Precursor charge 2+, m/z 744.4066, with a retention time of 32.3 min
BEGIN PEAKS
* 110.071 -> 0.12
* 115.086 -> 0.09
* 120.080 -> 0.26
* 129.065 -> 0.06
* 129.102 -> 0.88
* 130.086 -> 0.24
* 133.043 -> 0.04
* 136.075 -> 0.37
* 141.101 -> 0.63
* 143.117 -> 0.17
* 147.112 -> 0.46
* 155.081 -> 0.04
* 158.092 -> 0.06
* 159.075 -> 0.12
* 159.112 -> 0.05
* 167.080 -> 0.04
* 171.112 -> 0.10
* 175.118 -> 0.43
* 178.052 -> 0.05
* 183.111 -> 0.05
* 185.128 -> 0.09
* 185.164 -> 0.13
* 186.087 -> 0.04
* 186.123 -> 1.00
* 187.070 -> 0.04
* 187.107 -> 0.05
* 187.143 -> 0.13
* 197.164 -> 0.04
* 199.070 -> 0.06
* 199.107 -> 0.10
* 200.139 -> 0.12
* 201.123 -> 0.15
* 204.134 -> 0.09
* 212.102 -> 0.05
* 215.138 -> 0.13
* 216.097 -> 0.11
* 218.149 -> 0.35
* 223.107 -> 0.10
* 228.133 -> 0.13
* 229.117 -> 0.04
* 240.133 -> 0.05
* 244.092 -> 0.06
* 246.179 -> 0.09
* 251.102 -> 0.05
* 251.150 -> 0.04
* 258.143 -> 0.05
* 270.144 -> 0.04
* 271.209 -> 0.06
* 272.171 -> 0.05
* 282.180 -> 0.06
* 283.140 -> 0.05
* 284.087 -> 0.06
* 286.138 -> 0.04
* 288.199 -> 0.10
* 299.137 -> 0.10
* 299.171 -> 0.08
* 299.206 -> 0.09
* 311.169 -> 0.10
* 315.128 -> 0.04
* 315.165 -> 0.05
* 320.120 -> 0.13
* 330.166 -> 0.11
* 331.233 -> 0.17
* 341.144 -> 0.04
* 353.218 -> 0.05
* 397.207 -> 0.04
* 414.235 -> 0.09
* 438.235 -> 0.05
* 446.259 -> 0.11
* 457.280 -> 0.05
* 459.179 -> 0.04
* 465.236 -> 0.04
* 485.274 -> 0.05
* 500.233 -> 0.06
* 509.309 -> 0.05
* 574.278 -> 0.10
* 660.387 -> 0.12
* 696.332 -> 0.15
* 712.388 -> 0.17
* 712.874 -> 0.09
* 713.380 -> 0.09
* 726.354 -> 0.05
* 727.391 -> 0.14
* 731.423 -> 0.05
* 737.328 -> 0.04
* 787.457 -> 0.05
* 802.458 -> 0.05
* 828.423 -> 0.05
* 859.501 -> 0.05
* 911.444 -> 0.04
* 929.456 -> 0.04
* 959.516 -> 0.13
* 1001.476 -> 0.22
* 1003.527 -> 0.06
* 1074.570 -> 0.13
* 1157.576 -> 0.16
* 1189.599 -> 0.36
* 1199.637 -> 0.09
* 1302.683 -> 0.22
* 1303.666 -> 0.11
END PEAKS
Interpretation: [Carbamidomethyl]-KLDASNAATLDIAK
Certainty: 80%
Alternative assignments: K[Carbamidomethyl]LDASNAATLDIAK (prob. 10%)
Protein match: Transaldolase (PTTT1_LOCUS7228, A0A8J9X1Q8) | Residues: 188-201 | Organism: Phaeodactylum tricornutum
Ions assigned (top candidate): 129.102 y1-18 | 130.086 y1-17 | 147.112 y1 | 186.123 b1 | 200.139 y2-18 | 201.123 y2-17 | 218.149 y2 | 271.209 a2 | 282.180 b2-17 | 299.206 b2 | 330.166 internal-TLD | 331.233 y3 | 397.207 b3-17 | 414.235 b3 | 446.259 y4 | 465.236 b9^2 | 485.274 b4 | 660.387 y6 | 731.423 y7 | 802.458 y8 | 828.423 b8 | 911.444 b9-18 | 929.456 b9 | 1003.527 y10 | 1074.570 y11 | 1157.576 b11 | 1189.599 y12 | 1302.683 y13

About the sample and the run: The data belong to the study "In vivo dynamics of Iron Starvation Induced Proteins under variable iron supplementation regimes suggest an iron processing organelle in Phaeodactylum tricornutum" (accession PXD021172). The sample was prepared from Phaeodactylum tricornutum. The proteins had been digested by trypsin. Instrument | Q Exactive Plus.